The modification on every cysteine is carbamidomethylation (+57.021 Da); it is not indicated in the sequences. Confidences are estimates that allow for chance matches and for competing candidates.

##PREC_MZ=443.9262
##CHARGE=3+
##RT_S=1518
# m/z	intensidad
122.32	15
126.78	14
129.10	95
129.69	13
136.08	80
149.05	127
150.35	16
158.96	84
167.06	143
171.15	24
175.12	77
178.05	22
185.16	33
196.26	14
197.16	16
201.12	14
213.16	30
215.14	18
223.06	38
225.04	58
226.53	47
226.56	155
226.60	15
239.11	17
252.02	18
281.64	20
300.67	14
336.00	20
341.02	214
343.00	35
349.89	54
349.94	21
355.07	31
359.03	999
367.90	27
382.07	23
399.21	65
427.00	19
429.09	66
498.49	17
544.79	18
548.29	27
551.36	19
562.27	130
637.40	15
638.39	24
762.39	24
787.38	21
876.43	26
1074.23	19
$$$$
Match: KIVINSLYSHR
Assignment confidence: 99%
Modifications: none; Chemical formula: C60H100N18O16; Explained intensity: 16%; Bond coverage: 6 of 10; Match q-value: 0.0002; Measured neutral mass: 1328.757 Da
Fragment ions: 136.08 [imm(Y)]; 175.12 [y1]; 281.64 [y4(2+)]; 399.21 [y3]; 544.79 [y9(2+)]; 551.36 [b5-NH3]; 562.27 [y4]; 637.40 [b6-H2O]; 638.39 [b6-NH3]; 762.39 [y6]; 876.43 [y7]

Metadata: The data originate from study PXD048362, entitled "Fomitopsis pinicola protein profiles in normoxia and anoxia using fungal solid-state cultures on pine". Sampled organism(s): Fomitopsis pinicola. Enzymatic digestion was performed using trypsin. Which instrument? Orbitrap Exploris 480.